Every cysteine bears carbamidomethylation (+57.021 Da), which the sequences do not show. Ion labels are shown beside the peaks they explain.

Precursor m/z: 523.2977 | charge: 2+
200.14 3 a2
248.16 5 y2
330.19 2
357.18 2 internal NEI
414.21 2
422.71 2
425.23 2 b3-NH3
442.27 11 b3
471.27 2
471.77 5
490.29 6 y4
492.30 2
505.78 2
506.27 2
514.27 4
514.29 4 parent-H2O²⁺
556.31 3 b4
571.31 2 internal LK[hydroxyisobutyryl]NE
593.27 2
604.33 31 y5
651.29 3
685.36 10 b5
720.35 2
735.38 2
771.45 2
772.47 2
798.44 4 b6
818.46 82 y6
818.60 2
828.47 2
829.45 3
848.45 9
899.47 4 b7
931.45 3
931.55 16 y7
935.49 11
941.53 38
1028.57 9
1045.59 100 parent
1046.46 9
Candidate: NLK[hydroxyisobutyryl]NEITK - 90%
Molecular formula: C45H80N12O16
Explained intensity: 70%
Source protein: Coatomer subunit alpha (Copa, Q8CIE6)
Observed mass: 1044.581 Da
Residues the ladder does not order: none

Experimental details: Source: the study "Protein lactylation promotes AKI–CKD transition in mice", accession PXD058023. Sampled organism(s): Mus musculus. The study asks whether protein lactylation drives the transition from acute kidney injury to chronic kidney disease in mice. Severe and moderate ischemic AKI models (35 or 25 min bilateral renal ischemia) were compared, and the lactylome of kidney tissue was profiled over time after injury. Sample details: material: kidney. Digestion protease: trypsin. Mass spectrometer: timsTOF Pro. Multiply charged fragments may be listed at their singly charged m/z, since the data were charge-deconvoluted.